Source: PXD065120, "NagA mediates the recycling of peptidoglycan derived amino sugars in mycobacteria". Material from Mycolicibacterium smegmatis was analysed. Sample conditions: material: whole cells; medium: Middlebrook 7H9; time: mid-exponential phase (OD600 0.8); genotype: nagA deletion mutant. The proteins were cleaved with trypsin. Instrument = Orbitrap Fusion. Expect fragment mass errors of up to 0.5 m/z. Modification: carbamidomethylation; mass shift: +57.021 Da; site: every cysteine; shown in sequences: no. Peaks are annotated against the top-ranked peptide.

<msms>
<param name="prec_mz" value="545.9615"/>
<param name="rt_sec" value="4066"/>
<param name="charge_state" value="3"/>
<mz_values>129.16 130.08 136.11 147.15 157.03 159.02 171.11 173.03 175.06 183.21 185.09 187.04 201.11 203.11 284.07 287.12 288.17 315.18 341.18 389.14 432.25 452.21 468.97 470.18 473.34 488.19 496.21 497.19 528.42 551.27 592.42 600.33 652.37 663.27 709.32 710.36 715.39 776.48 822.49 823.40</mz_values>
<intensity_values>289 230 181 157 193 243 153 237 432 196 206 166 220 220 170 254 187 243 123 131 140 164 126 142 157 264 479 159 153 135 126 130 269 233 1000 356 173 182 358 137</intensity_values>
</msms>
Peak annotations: 175.06 y1 +R | 496.21 y4 +GYT | 652.37 y6 +GV | 709.32 y7 +G | 822.49 y8 +L | 201.11 b2 +VT | 488.19 b5 +TDA | 715.39 b7 +VQ | 470.18 b5-H2O | 173.03 a2 | 389.14 a4 | 136.11 immonium Y | 497.19 y4 M+1 | 710.36 y7 M+1 | 823.40 y8 M+1
Putative peptide: VTTDAVQVLGGVGYTR
Est. probability: 99%
Other contenders: none
Mods: none; Elemental formula: C71H118N20O24; Calculated monoisotopic mass: 1634.8628 Da; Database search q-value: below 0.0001; Protein match: Acyl-CoA dehydrogenase (MSMEG_0108, A0QNN6); Location: 330-345; Neutral mass: 1634.863 Da; Order not shown by the fragments: V1-T2, T3-A5, V6-Q7, G11-V12, G13-T15